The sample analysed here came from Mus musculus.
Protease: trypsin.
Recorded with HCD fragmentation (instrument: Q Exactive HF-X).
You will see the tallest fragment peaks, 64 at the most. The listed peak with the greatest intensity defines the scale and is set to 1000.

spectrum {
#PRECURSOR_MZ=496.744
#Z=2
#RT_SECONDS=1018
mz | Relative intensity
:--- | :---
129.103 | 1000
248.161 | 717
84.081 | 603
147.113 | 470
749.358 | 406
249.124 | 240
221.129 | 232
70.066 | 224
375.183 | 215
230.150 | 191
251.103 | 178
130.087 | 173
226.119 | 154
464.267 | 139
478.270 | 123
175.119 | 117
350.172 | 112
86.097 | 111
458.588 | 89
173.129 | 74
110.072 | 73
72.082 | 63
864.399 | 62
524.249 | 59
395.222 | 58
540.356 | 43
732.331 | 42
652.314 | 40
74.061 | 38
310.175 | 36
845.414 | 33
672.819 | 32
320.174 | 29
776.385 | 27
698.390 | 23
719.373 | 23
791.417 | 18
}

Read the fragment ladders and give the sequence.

The precursor at m/z 496.744 with charge 2+ has a neutral mass of 991.473 Da.

The y ions, taken from the C-terminus, build up from water plus a proton (19.018):
y1 175.119: +156.101 = R
y? 524.249: +349.130 = possibly W + Y (order not shown)
y? 652.314: +128.065 = Q
y? 749.358: +97.044 = P
y? 864.399: +115.041 = D
Spacing between the final y ion and MH+: 128.08 = K

What the steps support is KDPQ[gap 349.130]R; they leave the rest open.

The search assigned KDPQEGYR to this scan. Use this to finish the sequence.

EGY accounts for the 349.130 gap (calc. 349.127).
Its calculated mass is 991.472 Da, and the precursor gives 991.473.

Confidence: 99%
Annotated peaks: 175.119 is y1 | 524.249 is y4 | 652.314 is y5 | 749.358 is y6 | 375.183 is y6++ | 864.399 is y7 | 320.174 is y2-H2O | 732.331 is y6-NH3 | 226.119 is b2-H2O | 70.066 is P immonium | 84.081 is K-NH3 immonium